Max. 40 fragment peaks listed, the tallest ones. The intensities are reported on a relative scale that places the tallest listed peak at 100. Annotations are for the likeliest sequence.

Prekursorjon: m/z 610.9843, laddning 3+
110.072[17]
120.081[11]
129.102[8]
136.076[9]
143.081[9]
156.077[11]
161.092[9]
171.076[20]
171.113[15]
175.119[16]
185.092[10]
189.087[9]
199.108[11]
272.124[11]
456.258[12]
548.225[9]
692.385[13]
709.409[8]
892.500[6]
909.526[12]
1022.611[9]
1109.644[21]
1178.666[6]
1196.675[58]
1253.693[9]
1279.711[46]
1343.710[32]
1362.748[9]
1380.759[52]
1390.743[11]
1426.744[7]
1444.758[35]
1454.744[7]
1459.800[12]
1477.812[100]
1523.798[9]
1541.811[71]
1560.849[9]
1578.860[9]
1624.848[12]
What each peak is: 175.119 is y1 +R | 456.258 is y4 +PPS | 709.409 is y6 +PR | 909.526 is y8 +SL | 1022.611 is y9 +I | 1109.644 is y10 +S | 1196.675 is y11 +S | 1343.710 is y12 +M(+15.99) | 1444.758 is y13 +T | 1541.811 is y14 +P | 189.087 is b2 +TS | 692.385 is y6-NH3 | 892.500 is y8-NH3 | 1178.666 is y11-H2O | 1279.711 is y12-CH4SO | 1380.759 is y13-CH4SO | 1426.744 is y13-H2O | 1477.812 is y14-CH4SO | 1523.798 is y14-H2O | 1578.860 is y15-CH4SO | 1624.848 is y15-H2O | 171.076 is b2-H2O | 272.124 is b3-H2O | 1454.744 is b14-H2O | 161.092 is a2 | 171.113 is int TP-CO | 185.092 is int PS | 199.108 is int TP
Ranking: {"TSTPTM(+15.99)SSISLPRPPSR": "secure, 99%"}
Modified residues: oxidation on M6; Elemental formula: C76H131N23O27S; Calculated monoisotopic mass: 1829.9305 Da; Matched intensity: 84%; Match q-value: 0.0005; Neutral mass: 1829.931 Da; Stretches of unproven order: T1-S2, S10-L11, P12-R13, P14-S16

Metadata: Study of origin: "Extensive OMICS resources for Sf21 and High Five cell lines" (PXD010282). Species in the dataset: Spodoptera frugiperda and Trichoplusia ni. The sample: strain: Sf21; material: cells; extract: tryptic peptides, high pH reversed-phase prefractionated; method: MaxQuant Andromeda peak list, HCD FTMS. The protease here was trypsin. The software merged each recognised isotope cluster into one peak at charge 1.